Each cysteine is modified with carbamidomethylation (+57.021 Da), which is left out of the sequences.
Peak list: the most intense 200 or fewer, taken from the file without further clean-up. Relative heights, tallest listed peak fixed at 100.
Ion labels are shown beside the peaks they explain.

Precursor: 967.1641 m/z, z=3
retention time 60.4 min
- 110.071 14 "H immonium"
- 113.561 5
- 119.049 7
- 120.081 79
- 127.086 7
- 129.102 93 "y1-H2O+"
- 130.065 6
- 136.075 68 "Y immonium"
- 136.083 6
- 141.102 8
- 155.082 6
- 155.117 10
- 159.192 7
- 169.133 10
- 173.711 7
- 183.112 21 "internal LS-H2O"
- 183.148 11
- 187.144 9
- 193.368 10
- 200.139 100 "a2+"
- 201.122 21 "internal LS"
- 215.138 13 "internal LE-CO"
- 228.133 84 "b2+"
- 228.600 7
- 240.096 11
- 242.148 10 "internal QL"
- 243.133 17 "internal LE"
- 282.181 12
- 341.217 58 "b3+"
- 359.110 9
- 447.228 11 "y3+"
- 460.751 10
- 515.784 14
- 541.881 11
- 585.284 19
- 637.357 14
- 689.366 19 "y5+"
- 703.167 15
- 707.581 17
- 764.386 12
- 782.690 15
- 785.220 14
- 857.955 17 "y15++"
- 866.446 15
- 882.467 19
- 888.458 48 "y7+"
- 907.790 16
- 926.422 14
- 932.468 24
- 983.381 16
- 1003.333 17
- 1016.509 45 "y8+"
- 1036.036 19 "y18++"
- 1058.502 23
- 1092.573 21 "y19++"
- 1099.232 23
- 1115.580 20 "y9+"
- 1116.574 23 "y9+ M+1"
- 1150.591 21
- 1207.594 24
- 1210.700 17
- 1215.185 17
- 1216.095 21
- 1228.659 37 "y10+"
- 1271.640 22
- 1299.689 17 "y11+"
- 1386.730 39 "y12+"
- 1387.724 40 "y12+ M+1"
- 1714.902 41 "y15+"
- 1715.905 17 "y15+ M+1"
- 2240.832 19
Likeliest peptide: NLLEMDIEQVSQLSALVQAQLEYHK
Estimated probability: 98%
Modifications: none
Molecular formula: C127H207N33O42S
Precursor mass error: -3.2 ppm
Backbone bonds with an ion: 13 of 24
Stretches of unproven order: N1-L2, E4-D6, E8-V10, S11-L13, A19-Q20, L21-E22, Y23-K25

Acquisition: The sample analysed here came from Homo sapiens. Fragment ions were generated by HCD.